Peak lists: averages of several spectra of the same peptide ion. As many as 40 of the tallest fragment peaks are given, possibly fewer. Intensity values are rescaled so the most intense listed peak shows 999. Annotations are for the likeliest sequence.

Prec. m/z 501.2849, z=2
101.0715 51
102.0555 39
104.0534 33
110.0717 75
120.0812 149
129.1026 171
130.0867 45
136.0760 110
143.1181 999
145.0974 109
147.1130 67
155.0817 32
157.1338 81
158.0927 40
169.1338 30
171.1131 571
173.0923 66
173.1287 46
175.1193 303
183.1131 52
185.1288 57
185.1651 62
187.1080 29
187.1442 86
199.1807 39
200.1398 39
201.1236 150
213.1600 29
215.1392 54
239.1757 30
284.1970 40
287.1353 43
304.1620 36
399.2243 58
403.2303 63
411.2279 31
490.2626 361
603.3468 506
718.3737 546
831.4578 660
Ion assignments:
175.1193  y1
304.1620  y2
403.2303  y3
490.2626  y4
603.3468  y5
718.3737  y6
831.4578  y7
171.1131  b2
284.1970  b3
399.2243  b4
158.0927  y1-NH3
287.1353  y2-NH3
143.1181  a2
173.1287  int(IS-CO)
183.1131  int(IS-H2O)
185.1651  int(VL-CO)
187.1080  int(SV)
201.1236  int(IS)
213.1600  int(VL)
102.0555  immonium E
Rank 1: AVLDISVER (confidence 0.99)
PTMs: none | Chemical formula: C43H76N12O15 | Theoretical neutral mass: 1000.5553 Da | Matched intensity: 77% | Taxon: Escherichia coli | Residues the ladder does not order: A1-V2

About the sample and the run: The biological material was derived from Escherichia coli. Frag. method: HCD.